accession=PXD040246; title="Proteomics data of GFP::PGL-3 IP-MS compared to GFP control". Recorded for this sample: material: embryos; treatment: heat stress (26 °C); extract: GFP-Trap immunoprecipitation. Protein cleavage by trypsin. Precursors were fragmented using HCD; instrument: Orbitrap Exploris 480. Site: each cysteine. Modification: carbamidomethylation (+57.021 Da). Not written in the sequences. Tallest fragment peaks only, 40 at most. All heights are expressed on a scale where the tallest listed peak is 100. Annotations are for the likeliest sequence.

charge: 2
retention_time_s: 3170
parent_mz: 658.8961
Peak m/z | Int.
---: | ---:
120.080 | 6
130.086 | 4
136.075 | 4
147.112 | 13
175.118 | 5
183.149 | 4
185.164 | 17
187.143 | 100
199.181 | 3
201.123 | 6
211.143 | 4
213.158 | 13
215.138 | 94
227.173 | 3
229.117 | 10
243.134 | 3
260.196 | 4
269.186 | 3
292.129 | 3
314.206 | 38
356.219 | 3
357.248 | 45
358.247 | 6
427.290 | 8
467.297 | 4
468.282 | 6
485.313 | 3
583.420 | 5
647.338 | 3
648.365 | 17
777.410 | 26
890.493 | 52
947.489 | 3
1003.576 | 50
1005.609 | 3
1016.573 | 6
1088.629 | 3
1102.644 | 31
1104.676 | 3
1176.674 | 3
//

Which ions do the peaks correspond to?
[(147.112, "y1+ +K"), (260.196, "y2+ +I"), (357.248, "y3+ +P"), (648.365, "y5+ +YQ"), (777.410, "y6+ +E"), (890.493, "y7+ +L"), (1003.576, "y8+ +L"), (1102.644, "y9+ +V"), (215.138, "b2+ +TL"), (314.206, "b3+ +V"), (427.290, "b4+ +L"), (130.086, "y1-NH3+"), (467.297, "y4-H2O+"), (468.282, "y4-NH3+"), (187.143, "a2+"), (183.149, "internal-PI-CO"), (185.164, "internal-LV-CO"), (199.181, "internal-LL-CO"), (211.143, "internal-PI"), (213.158, "internal-LV"), (227.173, "internal-LL"), (243.134, "internal-LE"), (292.129, "internal-YQ"), (136.075, "Imm-Y")]

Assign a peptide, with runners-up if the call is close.
TLVLLEYQPIK
Confidence: 99%